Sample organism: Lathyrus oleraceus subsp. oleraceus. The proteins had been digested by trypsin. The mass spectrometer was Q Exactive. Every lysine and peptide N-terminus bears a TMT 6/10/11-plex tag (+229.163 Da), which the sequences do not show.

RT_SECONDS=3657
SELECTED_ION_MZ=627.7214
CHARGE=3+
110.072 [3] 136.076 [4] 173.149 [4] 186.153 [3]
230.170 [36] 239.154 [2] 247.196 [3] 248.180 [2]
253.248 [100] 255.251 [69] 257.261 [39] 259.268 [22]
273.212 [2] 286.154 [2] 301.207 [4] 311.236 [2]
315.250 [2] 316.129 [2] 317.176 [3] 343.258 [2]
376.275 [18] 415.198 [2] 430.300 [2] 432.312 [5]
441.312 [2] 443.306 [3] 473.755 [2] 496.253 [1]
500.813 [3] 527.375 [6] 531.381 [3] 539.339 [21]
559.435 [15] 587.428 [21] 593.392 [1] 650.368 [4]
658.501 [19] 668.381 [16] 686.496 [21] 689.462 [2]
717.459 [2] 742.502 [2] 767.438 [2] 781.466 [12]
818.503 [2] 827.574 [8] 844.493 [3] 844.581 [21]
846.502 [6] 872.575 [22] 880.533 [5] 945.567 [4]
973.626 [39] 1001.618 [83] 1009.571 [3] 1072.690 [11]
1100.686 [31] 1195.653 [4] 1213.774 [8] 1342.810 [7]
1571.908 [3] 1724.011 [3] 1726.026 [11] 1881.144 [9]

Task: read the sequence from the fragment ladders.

A neutral mass of 1880.142 Da follows from the precursor at m/z 627.7214 with charge 3+.

y series from the C-terminal end, starting value H2O + H+ (19.018):
y1 376.275: +357.257 = K(+229.16)
y2 539.339: +163.064 = Y
y3 668.381: +129.042 = E
y4 781.466: +113.085 = L/I
y5 880.533: +99.067 = V
y6 1009.571: +129.038 = E
y7 1195.653: +186.082 = W
Difference between MH+ and the last y ion: 685.50 = a mass that would fit K(+229.16) + V, after taking off the terminal +229.16

b ladder (N-terminus first), start = proton (1.007):
b1 587.428: +586.421 = K(+229.16) with the terminal +229.16
b2 686.496: +99.068 = V
b3 872.575: +186.079 = W
b4 1001.618: +129.043 = E
b5 1100.686: +99.068 = V
b6 1213.774: +113.088 = L/I
b7 1342.810: +129.036 = E
Gap from the last b ion to MH+ - H2O: 520.33 = a mass that would fit K(+229.16) + Y

Peptide: KVWEVIEYK | calculated mass: 1880.138 Da. Caveat: nothing in these steps tells L from I.

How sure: very strong
Ion assignments: {"136.076": "Y immonium", "230.170": "tag ion", "286.154": "int(VW)", "316.129": "int(WE)", "376.275": "y1", "415.198": "int(VWE)", "539.339": "y2", "559.435": "a1", "587.428": "b1", "650.368": "y3-H2O", "658.501": "a2", "668.381": "y3", "686.496": "b2", "781.466": "y4", "844.581": "a3", "872.575": "b3", "880.533": "y5", "973.626": "a4", "1001.618": "b4", "1009.571": "y6", "1072.690": "a5", "1100.686": "b5", "1195.653": "y7", "1213.774": "b6", "1342.810": "b7", "1881.144": "precursor"}